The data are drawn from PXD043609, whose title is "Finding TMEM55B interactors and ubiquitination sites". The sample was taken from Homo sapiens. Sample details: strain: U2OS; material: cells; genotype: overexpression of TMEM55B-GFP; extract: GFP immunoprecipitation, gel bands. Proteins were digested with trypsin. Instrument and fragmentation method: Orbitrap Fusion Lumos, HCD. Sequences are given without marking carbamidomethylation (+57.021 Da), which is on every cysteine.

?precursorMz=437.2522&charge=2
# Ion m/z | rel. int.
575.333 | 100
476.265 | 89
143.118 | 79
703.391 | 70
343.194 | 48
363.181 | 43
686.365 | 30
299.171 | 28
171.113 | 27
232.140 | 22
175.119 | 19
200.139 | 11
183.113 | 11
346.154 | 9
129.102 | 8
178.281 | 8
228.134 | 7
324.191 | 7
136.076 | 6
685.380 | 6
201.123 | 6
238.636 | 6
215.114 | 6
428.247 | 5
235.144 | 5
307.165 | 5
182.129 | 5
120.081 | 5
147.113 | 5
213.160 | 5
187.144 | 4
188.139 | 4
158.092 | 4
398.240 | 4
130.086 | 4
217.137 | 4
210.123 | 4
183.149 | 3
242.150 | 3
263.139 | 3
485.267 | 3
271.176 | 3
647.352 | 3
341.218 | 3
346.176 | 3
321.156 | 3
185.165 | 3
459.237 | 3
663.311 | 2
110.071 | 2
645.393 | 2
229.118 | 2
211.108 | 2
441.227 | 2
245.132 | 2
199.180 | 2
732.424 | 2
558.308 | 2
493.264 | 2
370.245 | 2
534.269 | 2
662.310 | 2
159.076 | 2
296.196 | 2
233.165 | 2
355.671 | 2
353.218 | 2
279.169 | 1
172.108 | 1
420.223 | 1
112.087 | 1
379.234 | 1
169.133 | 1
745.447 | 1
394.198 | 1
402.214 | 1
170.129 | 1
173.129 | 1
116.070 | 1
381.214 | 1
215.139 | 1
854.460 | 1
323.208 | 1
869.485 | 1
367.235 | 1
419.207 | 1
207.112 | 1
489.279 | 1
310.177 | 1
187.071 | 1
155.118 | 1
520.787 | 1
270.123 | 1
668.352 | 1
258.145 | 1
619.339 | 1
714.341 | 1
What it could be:
1. GLQVLMGR, probability 99%
Modified residues: none
Elemental formula: C37H68N12O10S
Calculated monoisotopic mass: 872.4902 Da
Error: -0.4 ppm
Backbone bonds with an ion: 6 of 7
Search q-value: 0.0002
Neutral mass: 872.490 Da
Order not fixed by the main ion series: G1-L2
Annotation:
mz,ion
175.119,y1
232.140,y2
363.181,y3
476.265,y4
238.636,y4++
575.333,y5
703.391,y6
171.113,b2
299.171,b3
398.240,b4
158.092,y1-NH3
215.114,y2-NH3
346.154,y3-NH3
459.237,y4-NH3
558.308,y5-NH3
686.365,y6-NH3
381.214,b4-NH3
143.118,a2
271.176,a3
370.245,a4
428.247,p-H2O++
185.165,internal VL-CO
200.139,internal QV-CO
213.160,internal VL
217.137,internal LM-CO
228.134,internal QV
242.150,internal LQ
245.132,internal LM
341.218,internal LQV
112.087,imm. R-NH3